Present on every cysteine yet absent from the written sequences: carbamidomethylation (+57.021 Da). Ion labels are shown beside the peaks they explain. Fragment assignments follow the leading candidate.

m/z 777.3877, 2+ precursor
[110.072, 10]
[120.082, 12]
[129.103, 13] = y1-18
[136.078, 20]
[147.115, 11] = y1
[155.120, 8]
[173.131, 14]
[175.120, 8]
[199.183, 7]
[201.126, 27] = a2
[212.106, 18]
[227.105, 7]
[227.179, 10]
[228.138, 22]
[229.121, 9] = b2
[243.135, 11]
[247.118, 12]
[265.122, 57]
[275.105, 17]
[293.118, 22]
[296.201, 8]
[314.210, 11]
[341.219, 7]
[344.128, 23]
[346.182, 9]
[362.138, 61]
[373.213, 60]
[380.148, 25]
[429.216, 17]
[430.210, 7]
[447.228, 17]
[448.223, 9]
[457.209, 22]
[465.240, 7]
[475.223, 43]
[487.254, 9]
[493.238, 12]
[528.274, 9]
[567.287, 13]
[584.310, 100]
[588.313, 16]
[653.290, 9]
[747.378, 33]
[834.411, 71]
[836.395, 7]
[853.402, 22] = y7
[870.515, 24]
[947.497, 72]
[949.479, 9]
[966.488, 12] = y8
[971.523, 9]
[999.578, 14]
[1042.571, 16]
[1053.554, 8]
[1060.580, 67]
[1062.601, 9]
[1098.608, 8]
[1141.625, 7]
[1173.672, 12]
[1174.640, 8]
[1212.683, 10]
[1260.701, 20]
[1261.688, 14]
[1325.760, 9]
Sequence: EVMDLITVCCVSK
Chance of being right: 0.90
Lower-ranked matches: n/a
Modifications: only the fixed ones | Formula: C64H112N16O22S3 | Calculated monoisotopic mass: 1552.7299 Da | Precursor error: +19.9 ppm | Bonds covered: 4 of 12 | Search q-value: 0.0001 | From protein: Exportin-5 (XPO5, Q9HAV4) | Position in protein: 968-980 | Stretches of unproven order: E1-V2, M3-L5, T7-S12

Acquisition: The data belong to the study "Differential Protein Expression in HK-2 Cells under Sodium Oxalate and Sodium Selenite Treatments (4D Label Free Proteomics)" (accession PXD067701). Sampled organism(s): Homo sapiens. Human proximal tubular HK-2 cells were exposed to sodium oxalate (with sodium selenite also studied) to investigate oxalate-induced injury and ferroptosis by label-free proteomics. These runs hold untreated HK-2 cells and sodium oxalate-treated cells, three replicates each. The sample: strain: HK-2; material: cells; treatment: sodium oxalate. enzyme=trypsin. How were the spectra acquired? On Q Exactive, using HCD.